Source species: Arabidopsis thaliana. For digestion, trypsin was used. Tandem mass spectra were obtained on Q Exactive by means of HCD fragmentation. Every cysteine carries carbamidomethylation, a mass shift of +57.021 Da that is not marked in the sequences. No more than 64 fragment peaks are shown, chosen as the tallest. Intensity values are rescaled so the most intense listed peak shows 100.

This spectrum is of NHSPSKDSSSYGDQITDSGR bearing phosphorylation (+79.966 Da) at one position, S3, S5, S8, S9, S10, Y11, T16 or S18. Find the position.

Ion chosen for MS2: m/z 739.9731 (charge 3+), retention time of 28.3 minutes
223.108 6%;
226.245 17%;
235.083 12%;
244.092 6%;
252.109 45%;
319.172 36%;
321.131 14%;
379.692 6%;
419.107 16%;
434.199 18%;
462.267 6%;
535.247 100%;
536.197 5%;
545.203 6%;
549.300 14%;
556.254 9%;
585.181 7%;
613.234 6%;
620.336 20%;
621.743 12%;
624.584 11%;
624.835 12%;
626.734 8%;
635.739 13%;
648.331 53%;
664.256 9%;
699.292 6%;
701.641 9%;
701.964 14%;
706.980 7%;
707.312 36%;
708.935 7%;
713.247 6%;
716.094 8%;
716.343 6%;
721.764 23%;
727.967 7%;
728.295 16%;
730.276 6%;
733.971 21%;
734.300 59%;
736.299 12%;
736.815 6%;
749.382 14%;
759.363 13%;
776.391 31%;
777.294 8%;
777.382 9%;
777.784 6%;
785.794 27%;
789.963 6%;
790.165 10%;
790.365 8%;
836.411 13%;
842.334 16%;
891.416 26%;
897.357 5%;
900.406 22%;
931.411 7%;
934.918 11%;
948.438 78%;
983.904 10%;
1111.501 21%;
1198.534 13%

What is seen for b3 at 419.107 and y17(2+) at 900.406 fits S3 and does not fit S5. S3, not S8, is consistent with b3 at 419.107 and y17(2+) at 900.406. Evidence: b3 at 419.107 and y17(2+) at 900.406. Fits S3. Does not fit S9. Site assignment: S3 (NHS(ph)PSKDSSSYGDQITDSGR).

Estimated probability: 99%
Fragment ions: 235.08: b2-17; 244.09: internal DQ; 252.11: b2; 319.17: y3; 321.13: b3-98; 379.69: y7-18(2+); 419.11: b3; 434.20: y4; 535.25: y5; 545.20: b10-18(2+); 556.25: y10(2+); 585.18: b5-18; 626.73: b11-18(2+); 635.74: b11(2+); 648.33: y6; 664.26: b12(2+); 707.31: precursor-98(3+); 713.25: b13-17(2+); 721.76: b13(2+); 733.97: precursor-18(3+); 734.30: precursor-17(3+); 759.36: y7-17; 776.39: y7; 785.79: b14(2+); 842.33: b15(2+); 891.42: y8; 900.41: y17(2+); 931.41: y9-17; 934.92: y18-98(2+); 948.44: y9; 983.90: y18(2+); 1111.50: y10; 1198.53: y11